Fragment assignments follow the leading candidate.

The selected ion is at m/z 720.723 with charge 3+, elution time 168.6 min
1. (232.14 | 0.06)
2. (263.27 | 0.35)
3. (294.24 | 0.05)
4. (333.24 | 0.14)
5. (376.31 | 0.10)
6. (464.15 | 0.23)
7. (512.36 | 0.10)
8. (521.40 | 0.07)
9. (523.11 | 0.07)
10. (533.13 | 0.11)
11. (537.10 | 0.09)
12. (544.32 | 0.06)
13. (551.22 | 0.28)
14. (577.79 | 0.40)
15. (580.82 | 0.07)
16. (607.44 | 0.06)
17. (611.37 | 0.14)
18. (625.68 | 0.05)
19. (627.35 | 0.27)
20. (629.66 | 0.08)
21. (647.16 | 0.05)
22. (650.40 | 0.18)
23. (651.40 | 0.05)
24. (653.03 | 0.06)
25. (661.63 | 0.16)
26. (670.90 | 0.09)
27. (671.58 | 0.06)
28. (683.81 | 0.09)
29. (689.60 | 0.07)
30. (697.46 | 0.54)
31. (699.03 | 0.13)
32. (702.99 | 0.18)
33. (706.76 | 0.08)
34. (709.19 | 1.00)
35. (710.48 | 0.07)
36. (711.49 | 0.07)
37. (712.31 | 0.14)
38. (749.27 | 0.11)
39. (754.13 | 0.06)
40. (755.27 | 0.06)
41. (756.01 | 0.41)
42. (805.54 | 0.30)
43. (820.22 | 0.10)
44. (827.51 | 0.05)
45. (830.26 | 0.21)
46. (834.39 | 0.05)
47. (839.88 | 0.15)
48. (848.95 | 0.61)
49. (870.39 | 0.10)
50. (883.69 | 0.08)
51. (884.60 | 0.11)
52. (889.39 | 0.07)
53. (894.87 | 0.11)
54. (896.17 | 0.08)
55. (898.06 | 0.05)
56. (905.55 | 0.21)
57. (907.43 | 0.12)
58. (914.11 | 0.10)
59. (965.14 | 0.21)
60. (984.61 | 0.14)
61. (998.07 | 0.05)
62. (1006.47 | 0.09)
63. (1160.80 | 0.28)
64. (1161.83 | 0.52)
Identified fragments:
232.14: y2
333.24: y3
464.15: y4
533.13: y5-H2O
551.22: y5
577.79: b9^2+
627.35: b10^2+
650.40: y6
651.40: y6 isotope
670.90: b11^2+
697.46: b12-H2O^2+
706.76: b12^2+
749.27: y7
756.01: b13^2+
805.54: b14^2+
848.95: b15^2+
889.39: y9-H2O
905.55: b16-H2O^2+
907.43: y9
965.14: b17^2+
984.61: b18-H2O^2+
1006.47: y10
Leading candidate: [TMT6plex]-AVDVNPSEIVSAVVSMTGR (very likely)
Modified residues: a TMT 6/10/11-plex tag on the N-terminus | Elemental formula: C89[13C]4H159N24[15N]O31S | Calculated mass: 2159.1459 Da | Intensity explained: 46% | Bond coverage: 9 of 18 | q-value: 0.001 | Order not shown by the fragments: A1-I9, G18-R19

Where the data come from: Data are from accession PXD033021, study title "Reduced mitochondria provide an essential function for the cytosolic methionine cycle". Organism of origin: Paratrimastix pyriformis. Experimental condition: material: cells; tmt channels: differential centrifugation subcellular fractions (LOPIT). The proteins were cleaved with trypsin. Acquisition details: instrument Orbitrap Fusion, fragmentation CID. MS2 resolution: low (0.5 m/z tolerance).